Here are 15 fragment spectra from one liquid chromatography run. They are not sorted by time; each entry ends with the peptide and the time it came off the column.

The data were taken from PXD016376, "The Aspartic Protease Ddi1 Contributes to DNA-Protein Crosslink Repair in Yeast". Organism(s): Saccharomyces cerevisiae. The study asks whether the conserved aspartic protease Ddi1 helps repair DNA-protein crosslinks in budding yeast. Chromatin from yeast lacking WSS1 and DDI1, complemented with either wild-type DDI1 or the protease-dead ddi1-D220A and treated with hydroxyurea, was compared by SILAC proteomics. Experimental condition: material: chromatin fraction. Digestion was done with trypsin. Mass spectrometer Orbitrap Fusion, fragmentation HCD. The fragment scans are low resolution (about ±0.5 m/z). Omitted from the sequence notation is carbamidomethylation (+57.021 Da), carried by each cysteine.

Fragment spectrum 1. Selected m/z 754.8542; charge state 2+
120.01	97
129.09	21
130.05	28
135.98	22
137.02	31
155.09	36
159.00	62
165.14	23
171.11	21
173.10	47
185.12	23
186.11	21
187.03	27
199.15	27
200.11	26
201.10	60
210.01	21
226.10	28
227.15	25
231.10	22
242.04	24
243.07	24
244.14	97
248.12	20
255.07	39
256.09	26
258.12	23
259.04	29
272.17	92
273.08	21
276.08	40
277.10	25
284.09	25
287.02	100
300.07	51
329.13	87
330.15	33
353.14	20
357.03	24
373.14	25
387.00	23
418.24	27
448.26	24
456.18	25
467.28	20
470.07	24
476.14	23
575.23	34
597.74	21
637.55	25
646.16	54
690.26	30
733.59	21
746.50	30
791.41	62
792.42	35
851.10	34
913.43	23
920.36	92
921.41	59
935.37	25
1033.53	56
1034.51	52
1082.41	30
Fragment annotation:
- 155.09: y1 +K(+8)
- 226.10: y2 +A
- 373.14: y3 +F
- 575.23: y5 +SD
- 690.26: y6 +D
- 791.41: y7 +T
- 920.36: y8 +E
- 1033.53: y9 +L
- 201.10: b2 +AE
- 329.13: b3 +Q
- 476.14: b4 +F
- 137.02: y1-H2O
- 173.10: a2
- 448.26: a4
- 120.01: imm. F
- 792.42: y7 iso1
- 921.41: y8 iso1
Best candidate: AEQFLETDSDFAK(+8) 99%
Eluted at 46.3 min

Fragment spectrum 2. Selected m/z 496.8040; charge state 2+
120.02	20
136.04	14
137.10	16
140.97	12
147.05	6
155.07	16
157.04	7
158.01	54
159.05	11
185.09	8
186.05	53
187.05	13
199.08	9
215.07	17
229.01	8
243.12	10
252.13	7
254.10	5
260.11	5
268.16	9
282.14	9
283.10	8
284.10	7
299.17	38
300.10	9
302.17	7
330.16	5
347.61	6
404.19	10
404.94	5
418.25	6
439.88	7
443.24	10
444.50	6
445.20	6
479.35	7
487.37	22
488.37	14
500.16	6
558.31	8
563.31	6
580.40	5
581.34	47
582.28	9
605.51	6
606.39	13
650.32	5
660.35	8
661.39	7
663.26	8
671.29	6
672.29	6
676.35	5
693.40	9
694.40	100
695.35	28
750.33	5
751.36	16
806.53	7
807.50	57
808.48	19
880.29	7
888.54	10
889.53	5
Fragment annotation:
- 155.07: y1 +K(+8)
- 252.13: y2 +P
- 418.25: y3 +R(+10)
- 581.34: y4 +Y
- 694.40: y5 +L
- 807.50: y6 +I
- 404.19: y6^2
- 439.88: y7^2 +A
- 186.05: b2 +NA
- 299.17: b3 +I
- 137.10: y1-H2O
- 563.31: y4-H2O
- 676.35: y5-H2O
- 282.14: b3-NH3
- 558.31: b5-NH3
- 158.01: a2
- 136.04: imm. Y
- 582.28: y4 iso1
- 695.35: y5 iso1
- 808.48: y6 iso1
Best candidate: NAILYR(+10)PK(+8) 99%
Eluted at 20.7 min

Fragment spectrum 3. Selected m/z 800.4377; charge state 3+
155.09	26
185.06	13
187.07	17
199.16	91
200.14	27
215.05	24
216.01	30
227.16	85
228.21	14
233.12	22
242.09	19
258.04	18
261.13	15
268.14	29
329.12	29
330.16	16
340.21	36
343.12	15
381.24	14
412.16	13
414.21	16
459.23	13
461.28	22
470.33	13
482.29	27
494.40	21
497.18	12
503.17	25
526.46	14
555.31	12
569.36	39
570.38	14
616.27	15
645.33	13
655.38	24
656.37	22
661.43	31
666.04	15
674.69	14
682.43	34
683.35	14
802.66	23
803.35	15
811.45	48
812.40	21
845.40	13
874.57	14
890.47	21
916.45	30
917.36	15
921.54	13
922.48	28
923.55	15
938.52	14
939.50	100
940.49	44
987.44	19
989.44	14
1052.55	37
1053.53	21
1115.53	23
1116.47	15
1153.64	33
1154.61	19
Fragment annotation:
- 155.09: y1 +K(+8)
- 268.14: y2 +L
- 381.24: y3 +I
- 482.29: y4 +T
- 569.36: y5 +S
- 682.43: y6 +L
- 811.45: y7 +E
- 939.50: y8 +Q
- 1052.55: y9 +I
- 1153.64: y10 +T
- 227.16: b2 +LI
- 340.21: b3 +L
- 616.27: b5 +FE
- 845.40: b8 +GDG
- 916.45: b9 +A
- 987.44: b10 +A
- 1115.53: b11 +Q
- 921.54: y8-H2O
- 922.48: y8-NH3
- 655.38: b6-H2O
- 199.16: a2
- 645.33: a6
- 570.38: y5 iso1
- 683.35: y6 iso1
- 812.40: y7 iso1
- 917.36: b9 iso1
- 923.55: y8-NH3 iso1
- 940.49: y8 iso1
- 1053.53: y9 iso1
- 1116.47: b11 iso1
- 1154.61: y10 iso1
Best candidate: LILFEGDGAAQMTIQELSTILK(+8) 99%
Eluted at 77.0 min

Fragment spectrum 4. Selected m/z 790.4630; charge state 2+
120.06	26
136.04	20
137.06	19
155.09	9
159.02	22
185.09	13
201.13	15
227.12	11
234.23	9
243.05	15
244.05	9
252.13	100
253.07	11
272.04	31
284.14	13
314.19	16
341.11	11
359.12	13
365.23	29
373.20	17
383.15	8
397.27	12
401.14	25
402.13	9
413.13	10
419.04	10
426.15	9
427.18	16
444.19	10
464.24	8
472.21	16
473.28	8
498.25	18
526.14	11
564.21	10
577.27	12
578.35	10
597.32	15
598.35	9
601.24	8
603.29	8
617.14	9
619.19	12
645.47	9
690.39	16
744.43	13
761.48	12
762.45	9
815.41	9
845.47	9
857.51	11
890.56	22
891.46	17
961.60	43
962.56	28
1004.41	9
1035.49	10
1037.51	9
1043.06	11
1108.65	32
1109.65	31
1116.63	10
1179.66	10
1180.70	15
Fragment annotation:
- 155.09: y1 +K(+8)
- 252.13: y2 +P
- 365.23: y3 +I
- 464.24: y4 +V
- 577.27: y5 +L
- 761.48: y7 +AL
- 890.56: y8 +E
- 961.60: y9 +A
- 1108.65: y10 +F
- 1179.66: y11 +A
- 159.02: b2 +TG
- 272.04: b3 +I
- 401.14: b4 +E
- 472.21: b5 +A
- 619.19: b6 +F
- 1116.63: b11
- 234.23: y2-H2O
- 383.15: b4-H2O
- 601.24: b6-H2O
- 373.20: a4
- 444.19: a5
- 690.39: y6 or b7
- 120.06: imm. F
- 402.13: b4 iso1
- 962.56: y9 iso1
Best candidate: TGIEAFAEALLVIPK(+8) 99%
Eluted at 75.4 min

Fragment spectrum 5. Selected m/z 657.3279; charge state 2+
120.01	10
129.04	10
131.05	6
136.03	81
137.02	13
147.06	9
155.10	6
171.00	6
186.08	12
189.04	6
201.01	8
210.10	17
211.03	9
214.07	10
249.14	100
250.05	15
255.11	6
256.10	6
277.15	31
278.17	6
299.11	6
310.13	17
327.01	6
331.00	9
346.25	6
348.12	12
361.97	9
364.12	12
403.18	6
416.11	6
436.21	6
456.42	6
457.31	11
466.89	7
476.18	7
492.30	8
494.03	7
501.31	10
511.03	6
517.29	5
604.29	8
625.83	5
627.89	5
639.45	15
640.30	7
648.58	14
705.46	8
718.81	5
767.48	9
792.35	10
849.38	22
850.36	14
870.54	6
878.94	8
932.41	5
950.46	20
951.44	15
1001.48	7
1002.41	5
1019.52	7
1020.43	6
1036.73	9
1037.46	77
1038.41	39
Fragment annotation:
- 155.10: y1 +K(+8)
- 256.10: y2 +T
- 403.18: y3 +F
- 517.29: y4 +N
- 604.29: y5 +S
- 705.46: y6 +T
- 792.35: y7 +S
- 849.38: y8 +G
- 950.46: y9 +T
- 1037.46: y10 +S
- 277.15: b2 +YL
- 364.12: b3 +S
- 932.41: y9-H2O
- 1019.52: y10-H2O
- 346.25: b3-H2O
- 249.14: a2
- 648.58: prec-H2O^2
- 120.01: imm. F
- 850.36: y8 iso1
- 951.44: y9 iso1
- 1038.41: y10 iso1
Best candidate: YLSTGSTSNFTK(+8) 99%
Eluted at 30.7 min

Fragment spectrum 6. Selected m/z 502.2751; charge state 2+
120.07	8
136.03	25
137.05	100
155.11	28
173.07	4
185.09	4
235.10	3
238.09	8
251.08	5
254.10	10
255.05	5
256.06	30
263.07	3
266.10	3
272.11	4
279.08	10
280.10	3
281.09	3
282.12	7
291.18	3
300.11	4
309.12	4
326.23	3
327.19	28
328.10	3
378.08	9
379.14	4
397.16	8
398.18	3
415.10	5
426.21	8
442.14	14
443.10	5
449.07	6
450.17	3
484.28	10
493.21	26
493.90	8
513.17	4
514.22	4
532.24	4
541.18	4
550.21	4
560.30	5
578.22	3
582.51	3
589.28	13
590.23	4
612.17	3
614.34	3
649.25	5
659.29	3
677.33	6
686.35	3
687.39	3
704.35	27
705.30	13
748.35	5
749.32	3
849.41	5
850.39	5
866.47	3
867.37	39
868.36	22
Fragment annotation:
- 155.11: y1 +K(+8)
- 256.06: y2 +T
- 327.19: y3 +A
- 426.21: y4 +V
- 589.28: y5 +Y
- 704.35: y6 +D
- 867.37: y7 +Y
- 300.11: b2 +K(+8)Y
- 415.10: b3 +D
- 578.22: b4 +Y
- 677.33: b5 +V
- 748.35: b6 +A
- 137.05: y1-H2O
- 238.09: y2-H2O
- 309.12: y3-H2O
- 686.35: y6-H2O
- 282.12: b2-H2O
- 397.16: b3-H2O
- 560.30: b4-H2O
- 659.29: b5-H2O
- 272.11: a2
- 550.21: a4
- 493.21: prec-H2O^2
- 136.03: imm. Y
- 590.23: y5 iso1
- 705.30: y6 iso1
- 749.32: b6 iso1
- 868.36: y7 iso1
Best candidate: K(+8)YDYVATK(+8) 99%
Eluted at 15.1 min

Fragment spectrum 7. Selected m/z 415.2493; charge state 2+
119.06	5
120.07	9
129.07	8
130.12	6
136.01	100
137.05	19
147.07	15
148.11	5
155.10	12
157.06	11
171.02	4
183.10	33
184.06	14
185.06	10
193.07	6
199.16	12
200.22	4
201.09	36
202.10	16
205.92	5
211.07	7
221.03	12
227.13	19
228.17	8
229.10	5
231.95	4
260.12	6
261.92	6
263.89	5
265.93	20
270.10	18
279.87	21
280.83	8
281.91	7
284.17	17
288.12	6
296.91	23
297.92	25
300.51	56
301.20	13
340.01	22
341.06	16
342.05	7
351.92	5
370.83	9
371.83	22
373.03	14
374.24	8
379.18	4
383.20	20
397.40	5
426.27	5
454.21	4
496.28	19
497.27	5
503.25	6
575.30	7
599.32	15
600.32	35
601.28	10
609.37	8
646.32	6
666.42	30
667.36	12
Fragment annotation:
- 155.10: y1 +K(+8)
- 270.10: y2 +D
- 383.20: y3 +L
- 496.28: y4 +I
- 609.37: y5 +I
- 666.42: y6 +G
- 221.03: b2 +YG
- 193.07: a2
- 497.27: y4 iso1
- 667.36: y6 iso1
Best candidate: YGIILDK(+8) 99%
Eluted at 39.0 min

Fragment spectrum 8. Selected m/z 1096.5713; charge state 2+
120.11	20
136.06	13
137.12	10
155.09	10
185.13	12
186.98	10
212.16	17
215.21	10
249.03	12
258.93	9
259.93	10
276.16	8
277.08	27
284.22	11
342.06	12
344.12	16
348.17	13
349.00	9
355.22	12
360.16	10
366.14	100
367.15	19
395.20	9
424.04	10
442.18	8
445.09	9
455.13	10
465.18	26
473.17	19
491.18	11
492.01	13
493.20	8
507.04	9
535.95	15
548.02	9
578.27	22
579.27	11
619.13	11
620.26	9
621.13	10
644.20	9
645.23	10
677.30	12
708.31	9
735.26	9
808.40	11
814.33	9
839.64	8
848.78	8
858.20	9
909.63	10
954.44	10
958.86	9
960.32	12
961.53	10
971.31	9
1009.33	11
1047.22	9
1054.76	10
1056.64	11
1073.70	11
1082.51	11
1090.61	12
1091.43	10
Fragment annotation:
- 155.09: y1 +K(+8)
- 366.14: y3 +PN
- 465.18: y4 +V
- 578.27: y5 +L
- 677.30: y6 +V
- 277.08: b2 +EF
- 491.18: b4 +LT
- 858.20: b7 +FYG
- 971.31: b8 +L
- 348.17: y3-H2O
- 258.93: b2-H2O
- 473.17: b4-H2O
- 249.03: a2
- 120.11: imm. F
- 136.06: imm. Y
- 367.15: y3 iso1
- 579.27: y5 iso1
Best candidate: EFLTFYGLNESDVVLVPNK(+8) 99%
Eluted at 72.6 min

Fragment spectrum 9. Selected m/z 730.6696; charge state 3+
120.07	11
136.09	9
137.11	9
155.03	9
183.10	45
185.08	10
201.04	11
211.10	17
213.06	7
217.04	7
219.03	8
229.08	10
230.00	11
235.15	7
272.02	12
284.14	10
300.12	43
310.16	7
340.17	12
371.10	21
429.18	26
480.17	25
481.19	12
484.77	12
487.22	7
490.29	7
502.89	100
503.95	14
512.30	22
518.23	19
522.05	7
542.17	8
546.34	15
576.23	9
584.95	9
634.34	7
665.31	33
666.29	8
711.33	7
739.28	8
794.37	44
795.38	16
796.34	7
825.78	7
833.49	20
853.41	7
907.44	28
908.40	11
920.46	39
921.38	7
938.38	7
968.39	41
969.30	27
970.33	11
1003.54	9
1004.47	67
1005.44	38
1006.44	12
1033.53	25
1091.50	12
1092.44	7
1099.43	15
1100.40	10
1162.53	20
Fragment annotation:
- 155.03: y1 +K(+8)
- 284.14: y2 +E
- 371.10: y3 +S
- 518.23: y4 +F
- 665.31: y5 +F
- 794.37: y6 +E
- 907.44: y7 +L
- 1004.47: y8 +P
- 502.89: y8^2
- 1091.50: y9 +S
- 546.34: y9^2
- 230.00: b2 +ND
- 480.17: b4 +IH
- 853.41: b7 +PFE
- 968.39: b8 +D
- 484.77: b8^2
- 1099.43: b9 +M
- 213.06: b2-NH3
- 584.95: b10-H2O^2
- 120.07: imm. F
- 666.29: y5 iso1
- 795.38: y6 iso1
- 908.40: y7 iso1
- 969.30: b8 iso1
- 1005.44: y8 iso1
- 1092.44: y9 iso1
- 1100.40: b9 iso1
Best candidate: NDIHPFEDMSPLEFFSEK(+8) 99%
Eluted at 69.1 min

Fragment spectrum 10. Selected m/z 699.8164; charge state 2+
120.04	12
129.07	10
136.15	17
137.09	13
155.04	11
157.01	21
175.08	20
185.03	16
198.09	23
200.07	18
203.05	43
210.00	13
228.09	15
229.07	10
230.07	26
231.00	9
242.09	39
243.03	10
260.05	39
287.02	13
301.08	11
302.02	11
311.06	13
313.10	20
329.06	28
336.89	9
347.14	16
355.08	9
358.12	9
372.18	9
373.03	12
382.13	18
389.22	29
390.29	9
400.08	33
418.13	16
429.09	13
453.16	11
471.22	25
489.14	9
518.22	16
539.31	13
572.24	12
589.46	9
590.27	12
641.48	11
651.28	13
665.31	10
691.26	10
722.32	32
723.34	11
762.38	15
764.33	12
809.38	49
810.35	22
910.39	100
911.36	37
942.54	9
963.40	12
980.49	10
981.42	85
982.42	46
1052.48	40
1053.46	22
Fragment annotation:
- 155.04: y1 +K(+8)
- 242.09: y2 +S
- 389.22: y3 +F
- 518.22: y4 +E
- 665.31: y5 +F
- 722.32: y6 +G
- 809.38: y7 +S
- 910.39: y8 +T
- 981.42: y9 +A
- 1052.48: y10 +A
- 203.05: b2 +SD
- 260.05: b3 +G
- 347.14: b4 +S
- 418.13: b5 +A
- 489.14: b6 +A
- 590.27: b7 +T
- 372.18: y3-NH3
- 963.40: y9-H2O
- 185.03: b2-H2O
- 329.06: b4-H2O
- 400.08: b5-H2O
- 471.22: b6-H2O
- 572.24: b7-H2O
- 175.08: a2
- 120.04: imm. F
- 390.29: y3 iso1
- 723.34: y6 iso1
- 810.35: y7 iso1
- 911.36: y8 iso1
- 982.42: y9 iso1
- 1053.46: y10 iso1
Best candidate: SDGSAATSGFEFSK(+8) 99%
Eluted at 38.6 min

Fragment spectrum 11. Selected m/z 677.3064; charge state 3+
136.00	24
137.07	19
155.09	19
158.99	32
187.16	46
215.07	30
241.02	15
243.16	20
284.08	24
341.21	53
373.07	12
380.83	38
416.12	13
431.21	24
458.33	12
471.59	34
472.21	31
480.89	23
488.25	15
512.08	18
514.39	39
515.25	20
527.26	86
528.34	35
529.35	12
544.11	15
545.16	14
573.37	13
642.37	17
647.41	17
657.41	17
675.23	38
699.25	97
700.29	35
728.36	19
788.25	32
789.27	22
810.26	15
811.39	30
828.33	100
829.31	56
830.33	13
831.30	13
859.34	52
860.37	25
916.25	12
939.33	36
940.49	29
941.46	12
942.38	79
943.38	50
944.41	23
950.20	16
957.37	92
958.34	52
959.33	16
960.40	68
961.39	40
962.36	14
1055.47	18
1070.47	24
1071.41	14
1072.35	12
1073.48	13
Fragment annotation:
- 155.09: y1 +K(+8)
- 284.08: y2 +E
- 341.21: y3 +G
- 527.26: y4 +W
- 642.37: y5 +D
- 699.25: y6 +G
- 828.33: y7 +E
- 957.37: y8 +E
- 1070.47: y9 +L
- 950.20: y17^2
- 512.08: b5
- 675.23: b6 +Y
- 788.25: b7 +I
- 859.34: b8 +A
- 960.40: b9 +T
- 480.89: b9^2
- 1073.48: b10 +L
- 1055.47: b10-H2O
- 657.41: b12-H2O^2
- 136.00: imm. Y
- 158.99: imm. W
- 528.34: y4 iso1
- 700.29: y6 iso1
- 829.31: y7 iso1
- 860.37: b8 iso1
- 958.34: y8 iso1
- 961.39: b9 iso1
- 1071.41: y9 iso1
Best candidate: MGADHYIATLEEGDWGEK(+8) 99%
Eluted at 52.9 min

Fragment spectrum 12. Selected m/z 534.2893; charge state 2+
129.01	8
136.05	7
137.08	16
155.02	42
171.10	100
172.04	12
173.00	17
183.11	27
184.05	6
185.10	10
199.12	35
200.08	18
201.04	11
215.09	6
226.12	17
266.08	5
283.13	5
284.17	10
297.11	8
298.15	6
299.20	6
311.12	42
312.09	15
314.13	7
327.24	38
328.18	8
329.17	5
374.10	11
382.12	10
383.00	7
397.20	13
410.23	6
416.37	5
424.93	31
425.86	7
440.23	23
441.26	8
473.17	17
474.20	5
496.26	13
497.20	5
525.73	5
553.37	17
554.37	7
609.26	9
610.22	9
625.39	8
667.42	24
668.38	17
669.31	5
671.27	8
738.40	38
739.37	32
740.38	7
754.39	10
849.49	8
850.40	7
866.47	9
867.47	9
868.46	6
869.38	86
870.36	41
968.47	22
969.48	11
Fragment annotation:
- 155.02: y1 +K(+8)
- 284.17: y2 +E
- 397.20: y3 +I
- 496.26: y4 +V
- 625.39: y5 +E
- 754.39: y6 +E
- 869.38: y7 +D
- 968.47: y8 +V
- 199.12: b2 +VV
- 314.13: b3 +D
- 671.27: b6 +EEV
- 137.08: y1-H2O
- 266.08: y2-H2O
- 297.11: b3-NH3
- 171.10: a2
- 497.20: y4 iso1
- 870.36: y7 iso1
- 969.48: y8 iso1
Best candidate: VVDEEVIEK(+8) 99%
Eluted at 29.4 min

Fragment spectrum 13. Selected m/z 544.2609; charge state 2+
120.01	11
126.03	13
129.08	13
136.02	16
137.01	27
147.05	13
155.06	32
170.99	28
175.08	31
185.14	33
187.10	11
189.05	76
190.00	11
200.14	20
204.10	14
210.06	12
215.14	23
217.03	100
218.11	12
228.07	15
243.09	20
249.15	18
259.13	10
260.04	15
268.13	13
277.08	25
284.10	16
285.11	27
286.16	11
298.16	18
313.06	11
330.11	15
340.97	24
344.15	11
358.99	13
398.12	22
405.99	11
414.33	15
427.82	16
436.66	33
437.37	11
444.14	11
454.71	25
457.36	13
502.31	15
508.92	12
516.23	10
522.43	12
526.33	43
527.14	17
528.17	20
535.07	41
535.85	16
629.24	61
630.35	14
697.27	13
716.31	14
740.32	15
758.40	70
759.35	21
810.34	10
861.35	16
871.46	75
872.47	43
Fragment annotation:
- 155.06: y1 +K(+8)
- 286.16: y2 +M
- 528.17: y4 +NQ
- 629.24: y5 +T
- 758.40: y6 +E
- 871.46: y7 +L
- 436.66: y7^2
- 217.03: b2 +SE
- 330.11: b3 +L
- 268.13: y2-H2O
- 740.32: y6-H2O
- 189.05: a2
- 535.07: prec-H2O^2
- 630.35: y5 iso1
- 759.35: y6 iso1
- 872.47: y7 iso1
Best candidate: SELETNQMK(+8) 99%
Eluted at 20.4 min

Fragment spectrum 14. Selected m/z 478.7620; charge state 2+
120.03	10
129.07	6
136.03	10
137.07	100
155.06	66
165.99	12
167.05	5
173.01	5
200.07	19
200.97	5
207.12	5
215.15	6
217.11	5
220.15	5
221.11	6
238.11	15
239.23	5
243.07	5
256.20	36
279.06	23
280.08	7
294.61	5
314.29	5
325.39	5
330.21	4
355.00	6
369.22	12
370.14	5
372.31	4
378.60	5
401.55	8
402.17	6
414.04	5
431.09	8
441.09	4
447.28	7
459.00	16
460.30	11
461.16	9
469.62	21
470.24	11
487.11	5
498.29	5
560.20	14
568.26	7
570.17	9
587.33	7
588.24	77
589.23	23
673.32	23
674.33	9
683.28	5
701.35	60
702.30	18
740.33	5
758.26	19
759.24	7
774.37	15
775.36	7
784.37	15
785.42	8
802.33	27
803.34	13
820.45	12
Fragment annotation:
- 155.06: y1 +K(+8)
- 256.20: y2 +T
- 369.22: y3 +L
- 498.29: y4 +E
- 314.29: y5^2 +E
- 330.21: b2 +R(+10)Y
- 588.24: b4 +EE
- 701.35: b5 +L
- 802.33: b6 +T
- 137.07: y1-H2O
- 238.11: y2-H2O
- 441.09: b3-H2O
- 570.17: b4-H2O
- 683.28: b5-H2O
- 784.37: b6-H2O
- 560.20: a4
- 673.32: a5
- 774.37: a6
- 469.62: prec-H2O^2
- 136.03: imm. Y
- 589.23: b4 iso1
- 702.30: b5 iso1
- 785.42: b6-H2O iso1
- 803.34: b6 iso1
Best candidate: R(+10)YEELTK(+8) 99%
Eluted at 10.1 min

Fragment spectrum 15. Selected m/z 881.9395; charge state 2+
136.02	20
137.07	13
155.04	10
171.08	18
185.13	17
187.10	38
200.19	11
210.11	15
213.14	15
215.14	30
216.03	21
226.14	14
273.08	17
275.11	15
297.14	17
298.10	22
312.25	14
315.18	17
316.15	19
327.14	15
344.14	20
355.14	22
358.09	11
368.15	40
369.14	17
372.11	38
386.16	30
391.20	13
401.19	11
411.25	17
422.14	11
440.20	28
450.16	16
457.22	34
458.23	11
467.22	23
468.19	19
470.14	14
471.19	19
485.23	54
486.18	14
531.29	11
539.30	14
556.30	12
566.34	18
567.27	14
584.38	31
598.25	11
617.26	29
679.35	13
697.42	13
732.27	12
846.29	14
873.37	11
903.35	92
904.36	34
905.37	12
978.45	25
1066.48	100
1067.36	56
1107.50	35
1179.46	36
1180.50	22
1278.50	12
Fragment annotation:
- 155.04: y1 +K(+8)
- 226.14: y2 +A
- 355.14: y3 +E
- 470.14: y4 +D
- 617.26: y5 +F
- 732.27: y6 +D
- 846.29: y7 +N
- 903.35: y8 +G
- 1066.48: y9 +Y
- 1179.46: y10 +L
- 1278.50: y11 +V
- 171.08: b2 +LG
- 386.16: b4 +SQ
- 485.23: b5 +V
- 584.38: b6 +V
- 697.42: b7 +L
- 368.15: b4-H2O
- 467.22: b5-H2O
- 566.34: b6-H2O
- 679.35: b7-H2O
- 358.09: a4
- 457.22: a5
- 556.30: a6
- 136.02: imm. Y
- 486.18: b5 iso1
- 904.36: y8 iso1
- 1067.36: y9 iso1
- 1180.50: y10 iso1
Best candidate: LGSQVVLYGNDFDEAK(+8) 99%
Eluted at 50.2 min